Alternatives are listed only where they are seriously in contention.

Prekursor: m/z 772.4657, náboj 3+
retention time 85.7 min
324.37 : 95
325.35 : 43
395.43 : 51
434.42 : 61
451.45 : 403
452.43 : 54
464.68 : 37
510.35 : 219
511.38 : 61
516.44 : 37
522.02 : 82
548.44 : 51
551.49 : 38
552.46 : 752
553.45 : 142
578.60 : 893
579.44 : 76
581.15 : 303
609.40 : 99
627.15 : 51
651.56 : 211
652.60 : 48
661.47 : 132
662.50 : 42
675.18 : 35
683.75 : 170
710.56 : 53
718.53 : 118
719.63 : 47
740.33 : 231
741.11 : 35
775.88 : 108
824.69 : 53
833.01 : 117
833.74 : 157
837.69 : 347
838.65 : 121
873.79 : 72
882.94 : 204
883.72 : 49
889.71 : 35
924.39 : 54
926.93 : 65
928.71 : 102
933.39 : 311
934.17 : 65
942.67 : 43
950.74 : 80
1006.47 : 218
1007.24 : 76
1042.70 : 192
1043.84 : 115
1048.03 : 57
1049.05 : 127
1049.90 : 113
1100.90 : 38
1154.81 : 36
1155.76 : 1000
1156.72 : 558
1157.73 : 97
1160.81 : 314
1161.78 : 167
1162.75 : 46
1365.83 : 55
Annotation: {"451.45": "y1", "452.43": "y1 M+1", "522.02": "b8++", "548.44": "b3", "552.46": "y2", "553.45": "y2 M+1", "578.60": "b9++", "581.15": "y8++", "627.15": "b10++", "651.56": "y3", "652.60": "y3 M+1", "661.47": "b4", "662.50": "b4 M+1", "683.75": "b11++", "718.53": "b5", "719.63": "b5 M+1", "740.33": "b12++", "775.88": "b13++", "833.01": "b14++", "837.69": "y5", "838.65": "y5 M+1", "873.79": "b15-H2O++", "882.94": "b15++", "928.71": "b7", "933.39": "b16++", "950.74": "y6", "1042.70": "b8", "1043.84": "b8 M+1", "1155.76": "b9", "1156.72": "b9 M+1", "1160.81": "y8", "1161.78": "y8 M+1", "1365.83": "b11"}
Ranking:
1. (itraq8)-EGGLGPLNIPLLADVTK(itraq8) 99%
Theoretical neutral mass: 2314.3722 Da
Intensity explained: 77%
Bond coverage: 13 of 16
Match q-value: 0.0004

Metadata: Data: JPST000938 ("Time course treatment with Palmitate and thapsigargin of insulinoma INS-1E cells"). The sample material stems from Rattus rattus. The sample: material: INS-1E insulinoma cells; strain: INS-1E. The protease used was trypsin. The instrument in this experiment was LTQ Orbitrap Velos; ions were fragmented by CID. The fragment scans are low resolution (about ±0.5 m/z).